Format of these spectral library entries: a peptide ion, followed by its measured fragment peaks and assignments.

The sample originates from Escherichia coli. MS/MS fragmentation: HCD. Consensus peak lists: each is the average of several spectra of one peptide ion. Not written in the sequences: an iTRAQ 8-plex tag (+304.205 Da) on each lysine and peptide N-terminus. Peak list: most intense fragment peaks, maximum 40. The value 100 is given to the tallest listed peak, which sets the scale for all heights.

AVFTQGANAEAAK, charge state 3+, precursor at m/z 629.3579
101.072/29 = Q immonium
139.087/19
141.103/19
143.101/30
145.101/40
147.109/31
149.117/18
158.093/20
160.088/20
163.099/53
163.112/21
165.118/21
166.102/98
175.120/31
186.088/40
201.184/89
203.184/21
205.191/26
219.193/76
221.195/18
223.202/21
305.210/37 = whole tag
353.215/21
362.224/18
376.247/95 = b1+
451.317/85 = y1+
454.760/53
475.317/100 = b2+
522.354/65 = y2+
582.819/30
593.391/63 = y3+
622.386/62 = b3+
676.354/20
705.425/22 = b4-H2O+
722.433/28 = y4+
723.434/32 = b4+
733.364/26
846.423/18
851.495/19 = b5+
908.516/23 = b6+
Certainty: 0.99